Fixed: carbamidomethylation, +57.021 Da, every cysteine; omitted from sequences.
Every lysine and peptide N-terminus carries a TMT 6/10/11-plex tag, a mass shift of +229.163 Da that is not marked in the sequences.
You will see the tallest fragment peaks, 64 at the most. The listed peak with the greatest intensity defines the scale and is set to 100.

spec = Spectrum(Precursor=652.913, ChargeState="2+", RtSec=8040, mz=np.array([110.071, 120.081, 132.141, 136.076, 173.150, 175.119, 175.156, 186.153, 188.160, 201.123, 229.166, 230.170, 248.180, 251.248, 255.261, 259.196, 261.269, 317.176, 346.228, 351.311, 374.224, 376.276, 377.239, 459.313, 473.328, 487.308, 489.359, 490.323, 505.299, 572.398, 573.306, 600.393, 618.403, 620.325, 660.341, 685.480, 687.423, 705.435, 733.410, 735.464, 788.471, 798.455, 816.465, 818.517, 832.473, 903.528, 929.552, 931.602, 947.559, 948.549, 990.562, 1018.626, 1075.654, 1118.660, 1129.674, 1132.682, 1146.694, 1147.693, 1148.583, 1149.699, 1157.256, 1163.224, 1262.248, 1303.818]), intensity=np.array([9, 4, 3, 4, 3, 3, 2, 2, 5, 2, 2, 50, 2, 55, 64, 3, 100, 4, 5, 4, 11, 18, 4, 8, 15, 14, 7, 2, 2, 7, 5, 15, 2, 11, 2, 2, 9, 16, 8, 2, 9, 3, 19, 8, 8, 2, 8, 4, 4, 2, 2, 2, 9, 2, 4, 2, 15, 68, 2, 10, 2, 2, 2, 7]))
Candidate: GSLLSELK (near certain, 99%)
Mods: only the fixed ones | Formula: C53[13C]8H107N11[15N]2O17 | Calculated mass: 1303.8117 Da | Share of listed intensity explained: 32% | Bond coverage: 7 of 7 | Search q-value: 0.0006 | Precursor neutral mass: 1303.811 Da | Order taken from the database: none
Labelled peaks:
mz,ion
376.28,y1
489.36,y2
618.40,y3
705.44,y4
818.52,y5
931.60,y6
1018.63,y7
374.22,b2
487.31,b3
600.39,b4
687.42,b5
816.47,b6
929.55,b7
798.46,b6-H2O
259.20,a1
346.23,a2
459.31,a3
572.40,a4
788.47,a6
230.17,tag ion

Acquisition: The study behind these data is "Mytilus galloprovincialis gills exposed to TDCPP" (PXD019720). The sample under study is from Mytilus galloprovincialis. Sample conditions: run type: fraction series; material: gills; mixed conditions: control, solvent control (acetone) and TDCPP 10 µg/L at 7 and 28 days; extract: high pH reversed-phase peptide fraction; fraction: fraction 6. Digestion protease: trypsin. Mass spectrometer: LTQ Orbitrap Elite.